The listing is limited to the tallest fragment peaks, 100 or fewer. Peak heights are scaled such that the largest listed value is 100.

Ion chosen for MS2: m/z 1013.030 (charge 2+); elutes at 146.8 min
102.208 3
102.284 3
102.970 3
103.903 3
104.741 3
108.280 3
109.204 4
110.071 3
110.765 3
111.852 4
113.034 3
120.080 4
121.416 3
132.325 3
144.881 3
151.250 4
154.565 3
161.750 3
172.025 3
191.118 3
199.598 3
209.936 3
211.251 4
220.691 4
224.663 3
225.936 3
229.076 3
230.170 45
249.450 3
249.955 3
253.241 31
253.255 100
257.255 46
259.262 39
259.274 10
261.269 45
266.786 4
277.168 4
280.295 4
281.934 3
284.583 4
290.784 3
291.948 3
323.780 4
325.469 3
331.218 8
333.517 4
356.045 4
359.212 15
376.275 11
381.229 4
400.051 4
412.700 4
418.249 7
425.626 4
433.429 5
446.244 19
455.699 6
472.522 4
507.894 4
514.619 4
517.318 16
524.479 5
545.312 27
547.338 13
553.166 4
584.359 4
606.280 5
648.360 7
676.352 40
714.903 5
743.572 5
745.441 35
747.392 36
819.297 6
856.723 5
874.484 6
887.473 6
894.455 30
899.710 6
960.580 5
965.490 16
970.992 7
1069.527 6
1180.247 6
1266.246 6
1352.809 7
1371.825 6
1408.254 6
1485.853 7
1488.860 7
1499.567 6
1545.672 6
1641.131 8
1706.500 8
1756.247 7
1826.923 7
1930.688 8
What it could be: {"(tmt)-ESVMAFAWEPTGNK(tmt)": "very strong"}
Modifications: a TMT 6/10/11-plex tag on the N-terminus and a TMT 6/10/11-plex tag on K14
Chemical formula: C86[13C]8H143N19[15N]2O26S
Backbone bonds with an ion: 11 of 13
Order not fixed by the main ion series: P10-T11, G12-N13
Explained peaks: [(120.08, "imm F"), (230.17, "intact tag"), (331.22, "a1+"), (359.21, "b1+"), (376.28, "y1+"), (418.25, "a2+"), (446.24, "b2+"), (517.32, "a3+"), (545.31, "b3+"), (547.34, "y3+"), (648.36, "a4+"), (676.35, "b4+"), (745.44, "y5+"), (747.39, "b5+"), (874.48, "y6+"), (894.46, "b6+"), (965.49, "b7+")]

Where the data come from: In terms of species, the sample is from Mytilus galloprovincialis. Sample conditions: material: oocytes; multiplexed conditions: seawater control, DMSO 1.5 M, ethylene glycol 1.5 M, each cryoprotectant with flash freezing or monitored slow freezing; fraction: 6. The protease here was trypsin. These spectra were measured on LTQ Orbitrap Elite.